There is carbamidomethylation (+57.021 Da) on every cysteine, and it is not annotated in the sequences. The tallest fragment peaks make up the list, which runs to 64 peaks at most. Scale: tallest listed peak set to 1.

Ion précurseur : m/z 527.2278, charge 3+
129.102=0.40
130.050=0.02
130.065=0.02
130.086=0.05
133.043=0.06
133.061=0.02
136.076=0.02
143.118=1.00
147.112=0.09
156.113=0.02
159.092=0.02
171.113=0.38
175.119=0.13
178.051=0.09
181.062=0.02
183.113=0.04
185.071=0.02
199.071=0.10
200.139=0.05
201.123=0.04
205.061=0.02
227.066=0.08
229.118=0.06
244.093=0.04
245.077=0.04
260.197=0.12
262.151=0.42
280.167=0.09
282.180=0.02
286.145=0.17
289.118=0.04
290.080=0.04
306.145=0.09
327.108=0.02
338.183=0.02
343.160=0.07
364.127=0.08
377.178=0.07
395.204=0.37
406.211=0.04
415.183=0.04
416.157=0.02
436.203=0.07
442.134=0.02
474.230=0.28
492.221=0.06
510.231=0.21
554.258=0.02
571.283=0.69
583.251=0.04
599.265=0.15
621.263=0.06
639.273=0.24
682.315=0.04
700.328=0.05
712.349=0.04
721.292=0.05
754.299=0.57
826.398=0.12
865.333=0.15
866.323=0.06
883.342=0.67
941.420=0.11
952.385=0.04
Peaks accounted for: 175.12 y1, 338.18 y2, 510.23 y4, 639.27 y5, 229.12 b2, 492.22 y4-18, 621.26 y5-18, 201.12 a2, 133.04 imm. C(cam), 136.08 imm. Y
Suggested sequence: EVPGDCVPSEGDYR, probability 65% or EVPGDCVPSEDGYR, probability 5%
The order of two neighbouring residues is in doubt.

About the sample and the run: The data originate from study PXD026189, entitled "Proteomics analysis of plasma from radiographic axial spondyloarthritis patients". The sample comes from Homo sapiens. Sample details: material: depleted plasma; time: baseline; treatment: none (pre-treatment); clinical group: axial spondyloarthritis, non-responder. The proteins had been digested by trypsin. Spectrometer: Q Exactive HF.